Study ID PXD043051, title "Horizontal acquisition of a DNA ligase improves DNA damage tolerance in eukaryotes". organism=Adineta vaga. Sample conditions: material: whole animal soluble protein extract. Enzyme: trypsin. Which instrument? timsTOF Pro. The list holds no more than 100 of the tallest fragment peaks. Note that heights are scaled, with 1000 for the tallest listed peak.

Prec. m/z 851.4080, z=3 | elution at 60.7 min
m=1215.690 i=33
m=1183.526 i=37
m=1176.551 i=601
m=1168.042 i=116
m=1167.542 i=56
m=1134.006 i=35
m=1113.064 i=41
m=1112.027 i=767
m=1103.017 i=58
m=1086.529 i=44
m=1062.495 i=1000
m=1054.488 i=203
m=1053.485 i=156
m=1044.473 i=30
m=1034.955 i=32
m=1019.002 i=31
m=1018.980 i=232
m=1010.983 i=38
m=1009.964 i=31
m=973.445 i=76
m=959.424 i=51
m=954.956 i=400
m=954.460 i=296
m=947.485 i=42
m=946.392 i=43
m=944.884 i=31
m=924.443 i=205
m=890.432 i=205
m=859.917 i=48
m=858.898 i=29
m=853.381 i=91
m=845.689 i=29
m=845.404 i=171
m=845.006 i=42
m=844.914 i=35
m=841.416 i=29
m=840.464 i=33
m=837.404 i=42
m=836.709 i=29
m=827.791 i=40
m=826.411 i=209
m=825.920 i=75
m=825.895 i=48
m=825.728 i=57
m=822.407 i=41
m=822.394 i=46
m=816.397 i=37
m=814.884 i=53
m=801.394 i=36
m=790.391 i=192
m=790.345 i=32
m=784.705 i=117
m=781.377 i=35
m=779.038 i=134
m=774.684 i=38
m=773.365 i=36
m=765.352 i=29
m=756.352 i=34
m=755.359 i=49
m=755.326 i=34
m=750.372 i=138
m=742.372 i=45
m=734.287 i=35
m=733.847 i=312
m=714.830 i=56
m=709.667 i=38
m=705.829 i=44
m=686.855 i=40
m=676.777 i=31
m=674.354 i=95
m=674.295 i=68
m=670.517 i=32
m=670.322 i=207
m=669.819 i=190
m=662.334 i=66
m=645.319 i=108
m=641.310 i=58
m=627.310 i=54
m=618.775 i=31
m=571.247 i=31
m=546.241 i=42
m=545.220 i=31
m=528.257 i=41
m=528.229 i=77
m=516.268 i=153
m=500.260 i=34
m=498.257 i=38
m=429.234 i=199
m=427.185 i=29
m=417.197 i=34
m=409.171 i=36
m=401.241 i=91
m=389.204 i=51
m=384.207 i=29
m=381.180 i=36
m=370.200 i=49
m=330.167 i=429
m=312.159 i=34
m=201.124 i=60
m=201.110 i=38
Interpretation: SLEVSEQEAIQREESYEEQIR
Reliability: 50%
Alternative assignments: SLEVSEQEALQREESYEEQIR (prob. 50%)
Mass alone cannot separate the I and L versions.
Neutral mass: 2551.202 Da
Fragment annotation for the first candidate:
y5 674.354
y6 837.404
y7 924.443
y8 1053.485
y10++ 669.819
y11++ 733.847
y12++ 790.391
y13++ 825.920
y14++ 890.432
y15++ 954.460
y16++ 1018.980
y17++ 1062.495
y18++ 1112.027
y19++ 1176.551
y19+++ 784.705
y20+++ 822.394
b2 201.124
b3 330.167
b4 429.234
b5 516.268
b7 773.365
b9 973.445
b10 1086.529
b13++ 750.372
b14++ 814.884
y12-H2O++ 781.377
y16-H2O++ 1009.964
y18-H2O++ 1103.017
y19-H2O++ 1167.542
y19-NH3++ 1168.042
b3-H2O 312.159
b5-H2O 498.257
b7-H2O 755.359
b7-NH3 756.352
a4 401.241
prec-H2O+++ 845.404
y10++ isotope 670.322
y15++ isotope 954.956
y8 isotope 1054.488